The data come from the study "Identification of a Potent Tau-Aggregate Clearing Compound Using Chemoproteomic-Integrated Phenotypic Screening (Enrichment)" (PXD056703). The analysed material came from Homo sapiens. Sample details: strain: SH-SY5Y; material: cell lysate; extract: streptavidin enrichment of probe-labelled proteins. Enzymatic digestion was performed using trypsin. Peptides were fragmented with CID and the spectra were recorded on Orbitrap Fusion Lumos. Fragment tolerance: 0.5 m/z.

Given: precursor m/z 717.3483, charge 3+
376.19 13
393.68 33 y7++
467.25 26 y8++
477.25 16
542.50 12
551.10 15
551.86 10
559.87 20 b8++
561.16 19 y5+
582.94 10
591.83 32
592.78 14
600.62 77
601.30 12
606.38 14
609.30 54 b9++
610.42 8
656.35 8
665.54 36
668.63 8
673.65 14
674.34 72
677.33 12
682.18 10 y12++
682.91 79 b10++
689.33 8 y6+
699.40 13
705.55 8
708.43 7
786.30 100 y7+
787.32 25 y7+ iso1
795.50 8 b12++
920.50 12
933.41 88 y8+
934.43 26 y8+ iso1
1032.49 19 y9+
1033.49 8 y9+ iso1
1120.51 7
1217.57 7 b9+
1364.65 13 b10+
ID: NK(+229.16)DNSSNEVFPQGAEER
Posterior probability: 0.90
Modified residues: a TMT 6/10/11-plex tag on K2 | Calculated monoisotopic mass: 2149.0239 Da | Mass error: -0.4 ppm | Intensity explained: 56% | Bond coverage: 6 of 16 | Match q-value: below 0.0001 | Source protein: Vezatin (VEZT, Q9HBM0) | Position in protein: 673-689 | Taxon: Homo sapiens